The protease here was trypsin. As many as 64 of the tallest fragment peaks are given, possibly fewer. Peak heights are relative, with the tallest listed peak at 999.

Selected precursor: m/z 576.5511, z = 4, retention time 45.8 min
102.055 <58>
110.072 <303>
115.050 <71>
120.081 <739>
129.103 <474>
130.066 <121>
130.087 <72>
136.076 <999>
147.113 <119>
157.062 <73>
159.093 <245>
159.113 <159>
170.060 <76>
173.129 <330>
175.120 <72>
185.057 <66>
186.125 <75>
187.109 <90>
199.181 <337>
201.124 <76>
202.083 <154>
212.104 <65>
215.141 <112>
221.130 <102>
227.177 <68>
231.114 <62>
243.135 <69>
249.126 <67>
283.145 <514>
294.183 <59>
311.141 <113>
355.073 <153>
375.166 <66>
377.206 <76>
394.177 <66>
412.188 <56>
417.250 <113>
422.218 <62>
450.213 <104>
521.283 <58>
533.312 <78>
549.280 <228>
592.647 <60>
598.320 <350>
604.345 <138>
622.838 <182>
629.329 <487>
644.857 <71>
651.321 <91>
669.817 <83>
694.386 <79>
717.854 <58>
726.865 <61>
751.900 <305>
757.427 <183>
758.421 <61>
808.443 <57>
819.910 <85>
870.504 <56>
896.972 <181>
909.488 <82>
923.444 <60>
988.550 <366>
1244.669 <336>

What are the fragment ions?
y1 = 175.120; y3 = 417.250; y5 = 629.329; y6 = 757.427; y7 = 870.504; y10 = 1244.669; y10^2 = 622.838; y15^2 = 896.972; y15^3 = 598.320; b2 = 311.141; b3 = 412.188; b3-H2O = 394.177; a2 = 283.145; int(TV-CO) = 173.129; int(TV) = 201.124; int(PN) = 212.104; int(LE-CO) = 215.141; int(FT-CO) = 221.130; int(FT-H2O) = 231.114; int(LE) = 243.135; int(FT) = 249.126; int(PNY) = 375.166; int(PTNH) = 450.213; int(PTNHV) = 549.280; imm. E = 102.055; imm. H = 110.072; imm. F = 120.081; imm. Y = 136.076

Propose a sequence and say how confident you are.
YFTVPTNHVPNYIKPDLER - confident